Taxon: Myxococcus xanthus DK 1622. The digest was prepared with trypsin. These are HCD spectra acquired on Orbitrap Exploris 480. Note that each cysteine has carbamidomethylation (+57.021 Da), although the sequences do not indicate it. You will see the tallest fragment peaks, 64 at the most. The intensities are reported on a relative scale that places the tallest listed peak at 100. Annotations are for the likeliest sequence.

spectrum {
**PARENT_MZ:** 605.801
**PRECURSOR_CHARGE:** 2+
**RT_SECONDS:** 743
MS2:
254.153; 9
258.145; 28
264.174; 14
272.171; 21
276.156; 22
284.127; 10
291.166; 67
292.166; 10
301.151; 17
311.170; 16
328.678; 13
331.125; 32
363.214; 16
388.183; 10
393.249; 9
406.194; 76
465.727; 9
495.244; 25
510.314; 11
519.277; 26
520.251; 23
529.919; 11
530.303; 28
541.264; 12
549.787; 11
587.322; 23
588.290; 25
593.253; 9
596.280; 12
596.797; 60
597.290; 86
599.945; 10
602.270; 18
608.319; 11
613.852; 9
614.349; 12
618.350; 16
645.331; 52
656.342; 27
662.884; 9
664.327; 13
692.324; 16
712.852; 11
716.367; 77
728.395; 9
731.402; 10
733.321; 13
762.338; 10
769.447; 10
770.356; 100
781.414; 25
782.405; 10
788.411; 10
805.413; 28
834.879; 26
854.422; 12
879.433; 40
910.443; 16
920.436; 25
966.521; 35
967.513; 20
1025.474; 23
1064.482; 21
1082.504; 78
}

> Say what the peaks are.
291.166 → y3 +GSK
406.194 → y4 +N[Deamidated]
519.277 → y5 +I
618.350 → y6 +V
781.414 → y7 +Y
910.443 → y8 +E
1025.474 → y9 +D
1082.504 → y10 +G
301.151 → b3 +KGD
593.253 → b5 +EY
692.324 → b6 +V
805.413 → b7 +I
920.436 → b8 +N[Deamidated]
1064.482 → b10 +GS
388.183 → y4-H2O
284.127 → b3-NH3
664.327 → a6
596.797 → precursor-H2O++
597.290 → precursor-NH3++

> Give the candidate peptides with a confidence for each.
KGDEYVIN[Deamidated]GSK (high)